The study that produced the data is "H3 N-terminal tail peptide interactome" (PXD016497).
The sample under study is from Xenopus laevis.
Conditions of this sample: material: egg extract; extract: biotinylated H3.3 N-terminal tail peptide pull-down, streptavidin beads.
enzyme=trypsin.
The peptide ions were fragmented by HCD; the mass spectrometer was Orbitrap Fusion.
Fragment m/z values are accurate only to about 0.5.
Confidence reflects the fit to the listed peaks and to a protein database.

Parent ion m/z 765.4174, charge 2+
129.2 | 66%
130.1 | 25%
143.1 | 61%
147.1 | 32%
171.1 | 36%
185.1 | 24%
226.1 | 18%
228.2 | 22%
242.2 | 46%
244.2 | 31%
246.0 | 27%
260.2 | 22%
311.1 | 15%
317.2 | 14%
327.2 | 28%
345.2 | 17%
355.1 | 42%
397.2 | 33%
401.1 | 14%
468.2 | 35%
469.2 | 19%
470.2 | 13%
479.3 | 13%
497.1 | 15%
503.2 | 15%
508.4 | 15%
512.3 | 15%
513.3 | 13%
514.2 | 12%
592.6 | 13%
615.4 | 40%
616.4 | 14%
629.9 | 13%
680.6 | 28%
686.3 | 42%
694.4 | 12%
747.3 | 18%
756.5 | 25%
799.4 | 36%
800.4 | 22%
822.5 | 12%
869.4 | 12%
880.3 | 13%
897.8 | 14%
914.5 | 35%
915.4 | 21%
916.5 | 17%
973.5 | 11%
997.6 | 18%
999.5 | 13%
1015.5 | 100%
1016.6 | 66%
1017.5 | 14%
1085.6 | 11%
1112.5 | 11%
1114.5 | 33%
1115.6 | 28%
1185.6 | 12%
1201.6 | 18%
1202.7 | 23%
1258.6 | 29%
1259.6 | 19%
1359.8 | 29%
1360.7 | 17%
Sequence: GITGSVTDLAFAHLK
ID confidence: firm, 99%
Could also be: nothing close
PTMs: none
Chemical formula: C69H112N18O21
Calculated monoisotopic mass: 1528.8249 Da
Intensity explained: 58%
Bonds covered: 13 of 14
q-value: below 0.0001
Measured neutral mass: 1528.820 Da
Residues whose order the peaks leave open: G1-I2
Peaks accounted for: y1 147.1; y2 260.2; y3 397.2; y4 468.2; y5 615.4; y6 686.3; y7 799.4; y8 914.5; y9 1015.5; y9^2 508.4; y10 1114.5; y11 1201.6; y12 1258.6; y12^2 629.9; y13 1359.8; y13^2 680.6; b2 171.1; b10 915.4; y2-H2O 242.2; b4-H2O 311.1; a2 143.1; a3 244.2; precursor-H2O^2 756.5; y5+i 616.4; y7+i 800.4; y9+i 1016.6; y12+i 1259.6; y13+i 1360.7